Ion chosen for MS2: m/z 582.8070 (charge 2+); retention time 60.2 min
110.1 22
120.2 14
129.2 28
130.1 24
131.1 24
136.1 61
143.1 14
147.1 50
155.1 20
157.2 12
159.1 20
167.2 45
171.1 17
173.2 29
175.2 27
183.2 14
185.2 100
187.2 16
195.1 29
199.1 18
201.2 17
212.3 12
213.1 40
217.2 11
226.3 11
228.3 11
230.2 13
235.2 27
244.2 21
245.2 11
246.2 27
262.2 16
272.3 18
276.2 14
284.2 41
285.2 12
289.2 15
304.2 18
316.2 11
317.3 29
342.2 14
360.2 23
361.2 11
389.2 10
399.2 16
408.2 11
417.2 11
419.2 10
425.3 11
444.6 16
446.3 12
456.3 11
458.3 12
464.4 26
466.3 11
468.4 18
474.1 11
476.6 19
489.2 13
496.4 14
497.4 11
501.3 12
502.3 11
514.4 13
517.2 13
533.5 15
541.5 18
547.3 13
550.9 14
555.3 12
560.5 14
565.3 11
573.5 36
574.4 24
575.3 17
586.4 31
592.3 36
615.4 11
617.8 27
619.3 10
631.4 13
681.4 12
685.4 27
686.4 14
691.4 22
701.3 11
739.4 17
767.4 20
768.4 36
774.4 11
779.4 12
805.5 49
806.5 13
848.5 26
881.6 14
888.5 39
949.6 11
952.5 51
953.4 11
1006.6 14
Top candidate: (+42.01)-GLM(+15.99)NVQFAVK
Confidence: 80%
Next best: something else [20%]
Measured neutral mass: 1163.599 Da
Annotation: 120.2 immonium F | 129.2 y1-H2O | 147.1 y1 | 185.2 a2 | 195.1 b2-H2O | 213.1 b2 | 246.2 y2 | 317.3 y3 | 342.2 b3-H2O | 360.2 b3 | 446.3 y4-H2O or a4 | 456.3 b4-H2O | 464.4 y4 | 474.1 b4 | 533.5 y9^2 | 555.3 b5-H2O | 573.5 precursor-H2O^2 | 592.3 y5 | 691.4 y6 | 701.3 b6 | 805.5 y7 | 806.5 y7 iso1 | 952.5 y8 | 953.4 y8 iso1

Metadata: Conditions of this sample: organism: Salmonella enterica serovar Typhimurium; material: cells; medium: M9CA medium with glucose. Cleavage enzyme: trypsin. Tandem mass spectra were obtained on Orbitrap Fusion Lumos. MS2 resolution: low (0.5 m/z tolerance).